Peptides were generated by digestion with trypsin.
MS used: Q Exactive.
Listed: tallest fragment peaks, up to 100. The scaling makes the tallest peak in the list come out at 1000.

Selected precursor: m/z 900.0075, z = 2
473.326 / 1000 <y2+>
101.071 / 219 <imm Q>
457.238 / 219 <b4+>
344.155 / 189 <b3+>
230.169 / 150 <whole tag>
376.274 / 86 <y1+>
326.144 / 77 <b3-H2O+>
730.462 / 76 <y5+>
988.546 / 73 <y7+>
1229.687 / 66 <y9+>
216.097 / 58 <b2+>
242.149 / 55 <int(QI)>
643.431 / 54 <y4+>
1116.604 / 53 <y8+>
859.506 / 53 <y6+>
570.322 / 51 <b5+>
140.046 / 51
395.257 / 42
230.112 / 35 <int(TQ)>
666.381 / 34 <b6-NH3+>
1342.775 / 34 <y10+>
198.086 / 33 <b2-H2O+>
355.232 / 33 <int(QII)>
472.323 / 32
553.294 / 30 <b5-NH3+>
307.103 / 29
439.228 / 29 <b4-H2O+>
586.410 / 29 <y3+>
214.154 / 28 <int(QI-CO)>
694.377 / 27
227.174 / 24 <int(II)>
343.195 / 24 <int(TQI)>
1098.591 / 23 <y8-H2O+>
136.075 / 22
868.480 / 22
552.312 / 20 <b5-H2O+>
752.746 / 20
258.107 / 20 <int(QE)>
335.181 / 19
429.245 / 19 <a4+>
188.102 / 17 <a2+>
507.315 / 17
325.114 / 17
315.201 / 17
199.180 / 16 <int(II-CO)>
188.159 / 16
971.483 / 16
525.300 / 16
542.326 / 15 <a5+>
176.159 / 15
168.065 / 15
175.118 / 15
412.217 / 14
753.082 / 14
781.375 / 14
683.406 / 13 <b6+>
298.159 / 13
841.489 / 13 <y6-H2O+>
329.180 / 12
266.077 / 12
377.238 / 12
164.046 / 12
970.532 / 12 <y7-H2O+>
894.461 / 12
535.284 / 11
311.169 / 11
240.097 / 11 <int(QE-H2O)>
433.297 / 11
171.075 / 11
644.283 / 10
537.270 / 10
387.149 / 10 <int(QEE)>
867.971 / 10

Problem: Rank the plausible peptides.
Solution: NTQIILQEESGIPK[TMT6plex] (secure, 99%)

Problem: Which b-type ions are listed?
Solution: b2, b3, b4, b5 and b6.